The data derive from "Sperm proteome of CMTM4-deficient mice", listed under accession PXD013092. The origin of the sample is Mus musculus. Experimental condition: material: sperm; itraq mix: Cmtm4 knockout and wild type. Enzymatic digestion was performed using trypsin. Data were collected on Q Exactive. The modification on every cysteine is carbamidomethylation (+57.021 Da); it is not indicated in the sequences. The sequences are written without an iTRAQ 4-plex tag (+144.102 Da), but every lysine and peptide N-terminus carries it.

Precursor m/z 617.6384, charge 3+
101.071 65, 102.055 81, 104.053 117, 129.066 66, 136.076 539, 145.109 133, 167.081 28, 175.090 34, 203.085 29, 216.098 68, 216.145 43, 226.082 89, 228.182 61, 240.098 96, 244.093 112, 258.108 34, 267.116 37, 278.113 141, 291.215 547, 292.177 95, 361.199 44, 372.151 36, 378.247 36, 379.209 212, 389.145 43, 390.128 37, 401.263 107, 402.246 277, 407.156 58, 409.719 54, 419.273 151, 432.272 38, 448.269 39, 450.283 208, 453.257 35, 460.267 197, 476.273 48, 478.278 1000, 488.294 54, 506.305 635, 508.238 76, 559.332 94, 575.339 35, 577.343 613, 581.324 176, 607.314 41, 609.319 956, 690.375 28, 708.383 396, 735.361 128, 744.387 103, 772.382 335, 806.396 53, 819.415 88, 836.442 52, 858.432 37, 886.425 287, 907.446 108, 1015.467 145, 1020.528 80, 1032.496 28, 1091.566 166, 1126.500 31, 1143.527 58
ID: FSVMYNEQMASQK, probability 0.99
PTMs: only the fixed ones | Formula: C75[13C]6H127N19[15N]2O24S2 | Explained intensity: 88% | Protein: UbiE1 (Tmt1a, Q1XG79) | Organism: Mus musculus | Neutral mass: 1849.893 Da | Order not shown by the fragments: none
Peak identities: b3+ = 478.278 | b4+ = 609.319 | y3+ = 506.305 | y4+ = 577.343 | y1+ = 291.215 | immonium Y = 136.076 | y5+ = 708.383 | b5+ = 772.382 | b6+ = 886.425 | y2-NH3+ = 402.246 | b2+ = 379.209 | a3+ = 450.283 | b3-H2O+ = 460.267 | a4+ = 581.324 | y2+ = 419.273 | b7+ = 1015.467 | int(YN) = 278.113 | whole tag = 145.109 | immonium M = 104.053 | int(NE) = 244.093 | y2-H2O+ = 401.263 | a5+ = 744.387 | int(EQ-H2O) = 240.098 | b1+ = 292.177 | y4-H2O+ = 559.332 | int(NE-H2O) = 226.082 | y6-NH3+ = 819.415 | immonium E = 102.055 | int(SQ) = 216.098 | immonium Q = 101.071 | int(YNE) = 407.156 | b8+ = 1143.527 | y6-H2O++ = 409.719 | y3-H2O+ = 488.294 | y6+ = 836.442 | b2-H2O+ = 361.199 | int(YNE-H2O) = 389.145 | a6+ = 858.432 | int(NEQ) = 372.151 | int(EQ) = 258.108 | int(MA-CO) = 175.090 | b8-NH3+ = 1126.500 | int(MA) = 203.085 | y5-H2O+ = 690.375